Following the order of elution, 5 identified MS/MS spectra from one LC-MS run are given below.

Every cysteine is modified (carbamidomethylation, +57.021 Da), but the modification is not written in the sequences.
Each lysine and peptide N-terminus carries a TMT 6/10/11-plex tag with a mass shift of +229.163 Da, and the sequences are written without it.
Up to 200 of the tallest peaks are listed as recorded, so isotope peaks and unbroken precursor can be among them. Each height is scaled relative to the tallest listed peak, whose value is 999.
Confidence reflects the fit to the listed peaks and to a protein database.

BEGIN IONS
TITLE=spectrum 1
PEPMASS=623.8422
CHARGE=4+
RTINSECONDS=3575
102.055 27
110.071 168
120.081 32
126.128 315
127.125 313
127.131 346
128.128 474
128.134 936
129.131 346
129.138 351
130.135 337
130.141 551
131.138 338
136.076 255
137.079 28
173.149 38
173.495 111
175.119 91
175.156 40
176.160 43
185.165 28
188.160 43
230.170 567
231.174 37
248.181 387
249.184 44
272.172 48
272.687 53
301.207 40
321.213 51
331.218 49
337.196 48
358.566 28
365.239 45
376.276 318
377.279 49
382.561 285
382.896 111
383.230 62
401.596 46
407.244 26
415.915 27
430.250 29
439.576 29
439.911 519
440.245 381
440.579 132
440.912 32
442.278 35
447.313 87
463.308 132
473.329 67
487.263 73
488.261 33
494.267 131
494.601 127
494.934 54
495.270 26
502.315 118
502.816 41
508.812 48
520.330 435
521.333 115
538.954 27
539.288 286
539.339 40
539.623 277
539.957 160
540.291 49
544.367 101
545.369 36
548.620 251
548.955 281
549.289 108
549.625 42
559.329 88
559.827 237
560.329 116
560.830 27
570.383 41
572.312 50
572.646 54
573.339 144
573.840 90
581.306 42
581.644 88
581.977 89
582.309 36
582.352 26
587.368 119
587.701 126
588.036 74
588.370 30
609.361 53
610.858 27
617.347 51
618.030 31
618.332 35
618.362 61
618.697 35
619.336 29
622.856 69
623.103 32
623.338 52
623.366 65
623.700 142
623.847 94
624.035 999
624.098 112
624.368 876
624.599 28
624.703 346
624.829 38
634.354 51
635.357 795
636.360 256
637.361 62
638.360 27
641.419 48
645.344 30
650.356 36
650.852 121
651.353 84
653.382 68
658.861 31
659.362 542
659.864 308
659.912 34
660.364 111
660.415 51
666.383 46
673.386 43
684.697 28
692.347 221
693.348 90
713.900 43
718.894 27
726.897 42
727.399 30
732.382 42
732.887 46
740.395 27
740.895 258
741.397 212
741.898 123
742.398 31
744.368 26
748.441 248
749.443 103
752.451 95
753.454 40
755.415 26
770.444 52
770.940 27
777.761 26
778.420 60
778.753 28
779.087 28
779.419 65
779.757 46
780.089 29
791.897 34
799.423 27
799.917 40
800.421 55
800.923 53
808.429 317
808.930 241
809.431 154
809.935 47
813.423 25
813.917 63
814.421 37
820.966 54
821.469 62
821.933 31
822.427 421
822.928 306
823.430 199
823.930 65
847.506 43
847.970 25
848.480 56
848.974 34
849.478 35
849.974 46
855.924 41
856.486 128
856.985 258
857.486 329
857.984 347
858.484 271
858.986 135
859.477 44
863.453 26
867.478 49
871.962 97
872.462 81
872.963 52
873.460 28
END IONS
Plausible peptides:
* TRADKDGDYYVIN[Deamidated]GSK with an M+2 precursor [90%]
Molecular formula: C101[13C]12H179N24[15N]3O35
Matched intensity: 58%
Neutral mass: 2491.340 Da (M+2 peak)
Order not shown by the fragments: R2-D4, K5-D6, G7-D8
Fragment ions: reporter ion (126.128) | reporter ion (127.125) | reporter ion (127.131) | reporter ion (128.128) | reporter ion (128.134) | reporter ion (129.131) | reporter ion (129.138) | reporter ion (130.135) | reporter ion (130.141) | reporter ion (131.138) | immonium Y (136.076) | immonium Y 13C (137.079) | cleaved tag (230.170) | cleaved tag 13C (231.174) | b(1) (331.218) | b(4)^2 (337.196) | y(1) (376.276) | y(1) 13C (377.279) | b(6)^3 (382.561) | b(6)^3 13C (382.896) | b(6)^3 13C2 (383.230) | b(8)^3 (439.911) | b(8)^3 13C (440.245) | b(8)^3 13C2 (440.579) | b(8)^3 13C3 (440.912) | y(2) (463.308) | b(9)^3 (494.267) | b(9)^3 13C (494.601) | b(9)^3 13C2 (494.934) | b(9)^3 13C3 (495.270) | y(3)-18 (502.315) | y(3) (520.330) | y(3) 13C (521.333) | internal-YYVI (539.288) | b(10)^3 (548.620) | b(10)^3 13C (548.955) | b(10)^3 13C2 (549.289) | b(10)^3 13C3 (549.625) | b(6)^2 (573.339) | b(6)^2 13C (573.840) | b(11)^3 (581.644) | b(11)^3 13C (581.977) | b(11)^3 13C2 (582.309) | y(4)-18 (617.347) | y(4)-17 (618.332) | y(4)-17 13C (619.336) | precursor^4 (623.338) | y(4) (635.357) | y(4) 13C (636.360) | y(4) 13C2 (637.361) | y(4) 13C3 (638.360) | internal-DKDG (645.344) | b(8)-18^2 (650.356) | b(8)-17^2 (650.852) | b(8)-17^2 13C (651.353) | b(8)^2 (659.362) | b(8)^2 13C (659.864) | b(8)^2 13C2 (660.364) | b(4) (673.386) | b(9)-17^2 (732.382) | b(9)-17^2 13C (732.887) | b(9)^2 (740.895) | b(9)^2 13C (741.397) | b(9)^2 13C2 (741.898) | b(9)^2 13C3 (742.398) | y(5) (748.441) | y(5) 13C (749.443) | b(10)-18^2 (813.423) | b(10)-17^2 (813.917) | b(10)-17^2 13C (814.421) | b(10)^2 (822.427) | b(10)^2 13C (822.928) | b(10)^2 13C2 (823.430) | b(10)^2 13C3 (823.930) | y(6) (847.506) | b(11)-17^2 (863.453) | b(11)^2 (871.962) | b(11)^2 13C (872.462) | b(11)^2 13C2 (872.963) | b(11)^2 13C3 (873.460)

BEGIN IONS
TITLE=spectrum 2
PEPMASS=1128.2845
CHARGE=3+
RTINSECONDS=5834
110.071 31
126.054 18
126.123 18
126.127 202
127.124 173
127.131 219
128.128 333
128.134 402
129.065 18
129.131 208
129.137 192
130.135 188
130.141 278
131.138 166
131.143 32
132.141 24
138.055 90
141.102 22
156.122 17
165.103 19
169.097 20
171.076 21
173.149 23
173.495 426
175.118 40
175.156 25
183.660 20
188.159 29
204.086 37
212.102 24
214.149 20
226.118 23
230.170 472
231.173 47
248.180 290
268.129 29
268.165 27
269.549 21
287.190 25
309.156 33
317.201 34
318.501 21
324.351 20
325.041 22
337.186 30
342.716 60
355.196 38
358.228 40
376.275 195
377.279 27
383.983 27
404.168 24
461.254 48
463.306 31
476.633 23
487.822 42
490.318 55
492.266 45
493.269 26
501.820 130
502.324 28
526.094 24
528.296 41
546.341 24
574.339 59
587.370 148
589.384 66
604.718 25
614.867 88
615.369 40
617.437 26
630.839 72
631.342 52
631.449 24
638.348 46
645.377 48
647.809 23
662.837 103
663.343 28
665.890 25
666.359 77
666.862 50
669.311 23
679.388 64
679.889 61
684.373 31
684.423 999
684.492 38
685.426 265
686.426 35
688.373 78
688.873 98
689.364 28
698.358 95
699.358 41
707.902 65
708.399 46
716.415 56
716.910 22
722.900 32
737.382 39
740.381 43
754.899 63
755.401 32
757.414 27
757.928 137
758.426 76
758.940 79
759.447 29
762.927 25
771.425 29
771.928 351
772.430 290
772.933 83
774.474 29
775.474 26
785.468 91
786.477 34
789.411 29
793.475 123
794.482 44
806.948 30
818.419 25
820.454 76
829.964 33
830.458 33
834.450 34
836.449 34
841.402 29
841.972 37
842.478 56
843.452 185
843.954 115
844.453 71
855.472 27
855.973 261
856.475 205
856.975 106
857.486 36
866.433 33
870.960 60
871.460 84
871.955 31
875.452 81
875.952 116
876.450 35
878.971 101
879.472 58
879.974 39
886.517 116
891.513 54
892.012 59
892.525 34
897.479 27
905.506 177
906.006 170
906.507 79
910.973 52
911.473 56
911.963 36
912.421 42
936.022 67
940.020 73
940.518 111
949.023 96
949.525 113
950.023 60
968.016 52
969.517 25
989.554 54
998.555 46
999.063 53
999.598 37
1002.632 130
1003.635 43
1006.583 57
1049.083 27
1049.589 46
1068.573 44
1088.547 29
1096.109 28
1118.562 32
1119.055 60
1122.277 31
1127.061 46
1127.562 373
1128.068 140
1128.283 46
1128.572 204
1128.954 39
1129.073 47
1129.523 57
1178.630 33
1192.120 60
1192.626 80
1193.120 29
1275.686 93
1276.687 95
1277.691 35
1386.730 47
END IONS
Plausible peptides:
* SSGIAKPEEGQPAVSVTGNDITTPPNK with an M+1 precursor [99%]
Molecular formula: C138[13C]12H248N35[15N]3O49
Matched intensity: 56%
Neutral mass: 3381.832 Da (M+1 peak)
Order not shown by the fragments: S2-G3, P7-E8, G18-D20
Fragment ions: reporter ion (126.123) | reporter ion (126.127) | reporter ion (127.124) | reporter ion (127.131) | reporter ion (128.128) | reporter ion (128.134) | reporter ion (129.131) | reporter ion (129.137) | reporter ion (130.135) | reporter ion (130.141) | reporter ion (131.138) | reporter ion (131.143) | reporter ion 13C (132.141) | internal-PA-28 (141.102) | internal-PA (169.097) | internal-PN (212.102) | internal-QP (226.118) | cleaved tag (230.170) | cleaved tag 13C (231.173) | internal-PAV (268.165) | internal-PPN (309.156) | b(1) (317.201) | y(4)^2 (342.716) | internal-PAVS (355.196) | y(1) (376.275) | y(1) 13C (377.279) | b(3) (461.254) | y(2) (490.318) | b(6)^2 (501.820) | b(6)^2 13C (502.324) | a(4) (546.341) | b(4) (574.339) | y(3) (587.370) | b(8)^2 (614.867) | b(8)^2 13C (615.369) | b(5) (645.377) | b(9)^2 (679.388) | b(9)^2 13C (679.889) | y(4) (684.423) | y(4) 13C (685.426) | y(4) 13C2 (686.426) | b(10)^2 (707.902) | b(10)^2 13C (708.399) | b(11)-18^2 (762.927) | b(11)^2 (771.928) | b(11)^2 13C (772.430) | b(11)^2 13C2 (772.933) | y(5) (785.468) | y(5) 13C (786.477) | b(12)^2 (820.454) | b(13)^2 (855.973) | b(13)^2 13C (856.475) | b(13)^2 13C2 (856.975) | y(6) (886.517) | b(14)^2 (905.506) | b(14)^2 13C (906.006) | b(14)^2 13C2 (906.507) | b(15)-18^2 (940.020) | b(15)-17^2 (940.518) | b(15)^2 (949.023) | b(15)^2 13C (949.525) | b(15)^2 13C2 (950.023) | b(16)-18^2 (989.554) | b(16)^2 (998.555) | b(16)^2 13C (999.063) | y(7) (999.598) | b(6) (1002.632) | b(6) 13C (1003.635) | b(17)^2 (1049.083) | b(17)^2 13C (1049.589) | precursor-17^3 (1122.277) | b(20)^2 (1192.120) | b(20)^2 13C (1192.626) | b(20)^2 13C2 (1193.120) | y(11) (1386.730)

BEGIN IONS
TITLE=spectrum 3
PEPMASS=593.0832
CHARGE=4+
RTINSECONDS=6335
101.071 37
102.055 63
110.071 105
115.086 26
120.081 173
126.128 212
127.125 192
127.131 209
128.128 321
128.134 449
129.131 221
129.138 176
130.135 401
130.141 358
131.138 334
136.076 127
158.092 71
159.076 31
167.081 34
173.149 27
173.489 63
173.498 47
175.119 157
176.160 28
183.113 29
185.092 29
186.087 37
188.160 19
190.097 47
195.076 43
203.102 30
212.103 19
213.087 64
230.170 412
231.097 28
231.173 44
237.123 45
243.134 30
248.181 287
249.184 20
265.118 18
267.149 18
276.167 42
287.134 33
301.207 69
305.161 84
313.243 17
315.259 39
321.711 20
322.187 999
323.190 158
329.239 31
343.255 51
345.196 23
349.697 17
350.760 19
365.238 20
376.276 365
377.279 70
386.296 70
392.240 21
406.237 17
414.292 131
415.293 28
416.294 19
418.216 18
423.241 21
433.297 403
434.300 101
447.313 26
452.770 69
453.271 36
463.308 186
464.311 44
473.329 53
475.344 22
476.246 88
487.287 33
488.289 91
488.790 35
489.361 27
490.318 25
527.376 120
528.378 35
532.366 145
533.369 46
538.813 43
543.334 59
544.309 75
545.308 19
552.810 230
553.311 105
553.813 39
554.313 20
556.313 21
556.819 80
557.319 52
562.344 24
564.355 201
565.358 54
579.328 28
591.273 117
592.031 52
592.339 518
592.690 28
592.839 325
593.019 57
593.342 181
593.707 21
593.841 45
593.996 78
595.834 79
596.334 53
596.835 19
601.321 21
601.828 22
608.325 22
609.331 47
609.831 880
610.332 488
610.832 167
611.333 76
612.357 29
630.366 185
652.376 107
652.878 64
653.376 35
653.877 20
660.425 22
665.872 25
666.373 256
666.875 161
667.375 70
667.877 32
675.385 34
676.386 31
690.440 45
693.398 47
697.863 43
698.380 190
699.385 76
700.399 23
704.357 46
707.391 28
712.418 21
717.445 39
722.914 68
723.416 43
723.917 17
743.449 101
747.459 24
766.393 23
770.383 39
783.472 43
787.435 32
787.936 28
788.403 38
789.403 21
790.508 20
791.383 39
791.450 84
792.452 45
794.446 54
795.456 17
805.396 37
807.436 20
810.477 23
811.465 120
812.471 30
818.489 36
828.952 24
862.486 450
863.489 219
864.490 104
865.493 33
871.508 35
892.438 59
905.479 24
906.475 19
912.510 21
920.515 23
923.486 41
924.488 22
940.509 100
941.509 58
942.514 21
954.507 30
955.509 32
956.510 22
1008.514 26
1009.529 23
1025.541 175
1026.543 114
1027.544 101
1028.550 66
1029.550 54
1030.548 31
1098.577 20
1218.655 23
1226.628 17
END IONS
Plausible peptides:
* MKGEAENILETETSK with an M+2 precursor [99%]
Molecular formula: C93[13C]12H178N21[15N]3O34S
Matched intensity: 43%
Neutral mass: 2368.304 Da (M+2 peak)
Order not shown by the fragments: M1-E4
Fragment ions: immonium E (102.055) | reporter ion (126.128) | reporter ion (127.125) | reporter ion (127.131) | reporter ion (128.128) | reporter ion (128.134) | reporter ion (129.131) | reporter ion (129.138) | reporter ion (130.135) | reporter ion (130.141) | reporter ion (131.138) | cleaved tag (230.170) | cleaved tag 13C (231.173) | y(1) (376.276) | y(1) 13C (377.279) | b(4)^2 (452.770) | b(4)^2 13C (453.271) | y(2) (463.308) | y(2) 13C (464.311) | b(5)^2 (488.289) | b(5)^2 13C (488.790) | b(6)^2 (552.810) | b(6)^2 13C (553.311) | b(6)^2 13C2 (553.813) | b(6)^2 13C3 (554.313) | y(3) (564.355) | y(3) 13C (565.358) | b(7)-17^2 (601.321) | b(7)-17^2 13C (601.828) | b(7)^2 (609.831) | b(7)^2 13C (610.332) | b(7)^2 13C2 (610.832) | b(7)^2 13C3 (611.333) | b(8)^2 (666.373) | b(8)^2 13C (666.875) | b(8)^2 13C2 (667.375) | b(8)^2 13C3 (667.877) | y(4)-18 (675.385) | y(4)-18 13C (676.386) | y(4) (693.398) | b(9)^2 (722.914) | b(9)^2 13C (723.416) | b(9)^2 13C2 (723.917) | b(10)^2 (787.435) | b(10)^2 13C (787.936) | y(12)-17^2 (788.403) | y(5) (794.446) | y(5) 13C (795.456) | b(11)-18^2 (828.952) | y(6)-18 (905.479) | y(6)-18 13C (906.475) | y(6) (923.486) | y(6) 13C (924.488) | b(7) (1218.655)

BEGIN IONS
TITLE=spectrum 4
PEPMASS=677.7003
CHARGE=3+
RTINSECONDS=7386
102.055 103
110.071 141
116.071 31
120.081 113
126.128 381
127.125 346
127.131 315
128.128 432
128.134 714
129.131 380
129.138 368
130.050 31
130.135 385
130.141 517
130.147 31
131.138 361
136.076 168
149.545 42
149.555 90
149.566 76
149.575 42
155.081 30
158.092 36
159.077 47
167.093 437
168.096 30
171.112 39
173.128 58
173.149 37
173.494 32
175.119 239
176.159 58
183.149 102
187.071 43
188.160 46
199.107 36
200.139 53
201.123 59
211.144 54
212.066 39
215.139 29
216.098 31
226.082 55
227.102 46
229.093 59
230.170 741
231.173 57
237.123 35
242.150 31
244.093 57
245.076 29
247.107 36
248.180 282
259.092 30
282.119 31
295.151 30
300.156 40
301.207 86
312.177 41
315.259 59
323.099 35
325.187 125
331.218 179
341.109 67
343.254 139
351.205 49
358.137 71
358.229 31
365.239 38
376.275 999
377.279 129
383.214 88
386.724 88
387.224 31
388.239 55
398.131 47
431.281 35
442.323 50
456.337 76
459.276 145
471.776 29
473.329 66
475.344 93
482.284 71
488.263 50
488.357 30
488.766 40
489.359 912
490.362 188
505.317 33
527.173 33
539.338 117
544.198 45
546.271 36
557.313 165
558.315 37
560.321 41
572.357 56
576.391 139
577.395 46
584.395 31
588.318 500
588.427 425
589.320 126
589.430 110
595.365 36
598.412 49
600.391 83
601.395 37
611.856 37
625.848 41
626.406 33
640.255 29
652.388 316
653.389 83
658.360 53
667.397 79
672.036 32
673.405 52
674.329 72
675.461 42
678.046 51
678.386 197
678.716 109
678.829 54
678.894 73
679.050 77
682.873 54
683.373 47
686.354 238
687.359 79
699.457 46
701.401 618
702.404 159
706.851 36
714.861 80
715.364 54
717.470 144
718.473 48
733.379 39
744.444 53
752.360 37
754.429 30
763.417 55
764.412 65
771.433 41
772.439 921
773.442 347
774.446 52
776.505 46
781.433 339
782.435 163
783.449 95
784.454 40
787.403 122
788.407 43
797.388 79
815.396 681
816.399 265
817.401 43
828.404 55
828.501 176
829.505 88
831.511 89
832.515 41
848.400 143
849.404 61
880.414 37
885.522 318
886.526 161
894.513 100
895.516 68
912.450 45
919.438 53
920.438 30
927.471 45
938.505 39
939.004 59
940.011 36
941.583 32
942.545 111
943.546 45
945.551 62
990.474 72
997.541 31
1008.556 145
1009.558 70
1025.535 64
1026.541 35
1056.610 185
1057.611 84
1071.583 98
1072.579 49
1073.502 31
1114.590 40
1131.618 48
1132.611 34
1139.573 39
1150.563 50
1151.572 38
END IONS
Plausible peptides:
* CTIEDAATYTVTVK with an M+1 precursor [90%]
Molecular formula: C83[13C]8H150N18[15N]2O29S
Matched intensity: 30%
Neutral mass: 2030.079 Da (M+1 peak)
Order not shown by the fragments: C1-E4, T8-Y9
Fragment ions: immonium E (102.055) | reporter ion (126.128) | reporter ion (127.125) | reporter ion (127.131) | reporter ion (128.128) | reporter ion (128.134) | reporter ion (129.131) | reporter ion (129.138) | reporter ion (130.135) | reporter ion (130.141) | reporter ion (130.147) | reporter ion (131.138) | immonium Y (136.076) | cleaved tag (230.170) | cleaved tag 13C (231.173) | y(1) (376.275) | y(1) 13C (377.279) | y(2) (475.344) | y(3) (576.391) | y(3) 13C (577.395) | y(4) (675.461) | b(4) (733.379) | y(5) (776.505) | b(5) (848.400) | b(5) 13C (849.404) | b(6) (919.438) | b(6) 13C (920.438) | b(7) (990.474) | b(8)-18 (1073.502)

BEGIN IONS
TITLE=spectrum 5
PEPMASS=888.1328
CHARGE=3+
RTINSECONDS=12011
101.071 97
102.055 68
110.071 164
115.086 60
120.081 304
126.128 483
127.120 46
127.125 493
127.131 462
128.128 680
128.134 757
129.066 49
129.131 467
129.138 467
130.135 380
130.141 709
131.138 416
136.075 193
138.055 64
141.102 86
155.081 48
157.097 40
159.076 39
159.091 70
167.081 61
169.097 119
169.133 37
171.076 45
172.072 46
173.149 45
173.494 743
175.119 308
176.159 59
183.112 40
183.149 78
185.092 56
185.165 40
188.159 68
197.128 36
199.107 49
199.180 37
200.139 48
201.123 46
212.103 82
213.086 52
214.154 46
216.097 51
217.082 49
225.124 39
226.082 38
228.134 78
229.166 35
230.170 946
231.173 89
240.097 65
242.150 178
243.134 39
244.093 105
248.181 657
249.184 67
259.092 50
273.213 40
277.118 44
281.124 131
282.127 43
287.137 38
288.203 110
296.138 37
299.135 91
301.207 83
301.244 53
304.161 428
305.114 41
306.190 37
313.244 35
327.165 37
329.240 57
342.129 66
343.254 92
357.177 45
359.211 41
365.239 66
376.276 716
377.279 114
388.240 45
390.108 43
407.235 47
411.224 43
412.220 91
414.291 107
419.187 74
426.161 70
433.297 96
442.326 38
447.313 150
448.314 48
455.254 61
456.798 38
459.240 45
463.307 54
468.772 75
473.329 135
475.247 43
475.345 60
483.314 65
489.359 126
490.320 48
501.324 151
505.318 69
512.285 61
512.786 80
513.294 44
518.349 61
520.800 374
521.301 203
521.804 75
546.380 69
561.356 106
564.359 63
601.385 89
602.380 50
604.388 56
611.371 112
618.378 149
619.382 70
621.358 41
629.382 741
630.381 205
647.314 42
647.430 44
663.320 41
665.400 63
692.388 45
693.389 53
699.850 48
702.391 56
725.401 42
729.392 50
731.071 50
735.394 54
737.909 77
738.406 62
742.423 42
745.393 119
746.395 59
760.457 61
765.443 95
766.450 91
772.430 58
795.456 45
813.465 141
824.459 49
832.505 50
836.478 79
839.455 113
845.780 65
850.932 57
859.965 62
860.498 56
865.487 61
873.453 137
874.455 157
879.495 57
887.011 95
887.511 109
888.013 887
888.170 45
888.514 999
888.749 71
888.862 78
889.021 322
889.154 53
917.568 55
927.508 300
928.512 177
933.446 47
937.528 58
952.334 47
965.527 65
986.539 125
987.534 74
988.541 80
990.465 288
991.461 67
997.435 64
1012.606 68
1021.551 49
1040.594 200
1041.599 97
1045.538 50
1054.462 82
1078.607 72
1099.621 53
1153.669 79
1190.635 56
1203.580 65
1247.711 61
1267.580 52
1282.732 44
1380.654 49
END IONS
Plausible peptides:
* ALSQPSNLLQLNVGNAM[Oxidation]FVDER with an M+1 precursor [99%]
Molecular formula: C112[13C]4H190N31[15N]O37S
Matched intensity: 45%
Neutral mass: 2661.377 Da (M+1 peak)
Order not shown by the fragments: P5-S6, N12-V13, N15-V19
Fragment ions: immonium Q (101.071) | immonium E (102.055) | immonium F (120.081) | reporter ion (126.128) | reporter ion (127.120) | reporter ion (127.125) | reporter ion (127.131) | reporter ion (128.128) | reporter ion (128.134) | reporter ion (129.131) | reporter ion (129.138) | reporter ion (130.135) | reporter ion (130.141) | reporter ion (131.138) | y(1) (175.119) | cleaved tag (230.170) | cleaved tag 13C (231.173) | a(1) (273.213) | internal-PSN-18 (281.124) | internal-PSN-18 13C (282.127) | y(2)-17 (287.137) | internal-PSN (299.135) | b(1) (301.207) | y(2) (304.161) | internal-PSNL (412.220) | b(2) (414.291) | y(3) (419.187) | a(3) (473.329) | b(3)-18 (483.314) | b(3) (501.324) | a(4) (601.385) | b(4)-18 (611.371) | b(4) (629.382) | b(4) 13C (630.381) | y(5)-18 (647.314) | b(6)-18 (795.456) | b(6) (813.465) | b(7) (927.508) | b(7) 13C (928.512) | y(8)-64 (933.446) | y(9)-64 (990.465) | y(9)-64 13C (991.461) | y(8) (997.435) | b(8) (1040.594) | b(8) 13C (1041.599) | y(9) (1054.462) | b(9) (1153.669) | y(11)-64 (1203.580) | y(11) (1267.580) | y(12) (1380.654)

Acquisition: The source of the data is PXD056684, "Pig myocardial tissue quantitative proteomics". Sampled organism(s): Sus scrofa domesticus. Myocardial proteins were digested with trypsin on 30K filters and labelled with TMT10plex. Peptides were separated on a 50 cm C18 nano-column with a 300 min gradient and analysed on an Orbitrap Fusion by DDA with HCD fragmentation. Conditions of this sample: strain: Large White; material: myocardial tissue. Protein cleavage by trypsin. Instrument and fragmentation method: Orbitrap Fusion, HCD.